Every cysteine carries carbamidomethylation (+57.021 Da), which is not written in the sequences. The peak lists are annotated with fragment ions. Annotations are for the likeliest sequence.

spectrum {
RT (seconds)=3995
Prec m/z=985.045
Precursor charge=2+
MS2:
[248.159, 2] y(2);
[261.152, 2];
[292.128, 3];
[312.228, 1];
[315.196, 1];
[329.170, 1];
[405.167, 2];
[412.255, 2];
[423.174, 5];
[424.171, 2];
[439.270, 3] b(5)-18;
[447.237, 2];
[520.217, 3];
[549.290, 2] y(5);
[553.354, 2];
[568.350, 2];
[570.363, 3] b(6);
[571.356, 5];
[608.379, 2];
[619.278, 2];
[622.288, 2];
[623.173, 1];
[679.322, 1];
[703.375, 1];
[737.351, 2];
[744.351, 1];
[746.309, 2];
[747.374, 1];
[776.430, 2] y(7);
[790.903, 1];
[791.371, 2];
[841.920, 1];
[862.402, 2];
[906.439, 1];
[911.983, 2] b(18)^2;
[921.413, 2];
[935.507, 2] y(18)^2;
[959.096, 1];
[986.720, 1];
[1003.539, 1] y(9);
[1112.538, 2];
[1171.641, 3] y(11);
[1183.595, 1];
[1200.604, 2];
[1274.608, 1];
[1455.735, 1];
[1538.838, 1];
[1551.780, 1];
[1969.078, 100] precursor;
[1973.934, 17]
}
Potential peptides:
1) VKAGTLPMPAININDSVTK: highly likely, 90%
PTMs: none
Formula: C86H149N23O27S
Bond coverage: 8 of 18
From protein: Adenosylhomocysteinase (ahcY, A5FJK3)
Protein positions: 174-192
Taxon: Flavobacterium johnsoniae
Stretches of unproven order: K2-L6, P7-M8, P9-A10, I11-N12, I13-N14, D15-V17

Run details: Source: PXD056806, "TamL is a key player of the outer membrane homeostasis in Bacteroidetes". Species: Flavobacterium johnsoniae. Sample details: medium: CYE medium. The digesting enzyme was trypsin. Spectra were acquired on timsTOF Pro.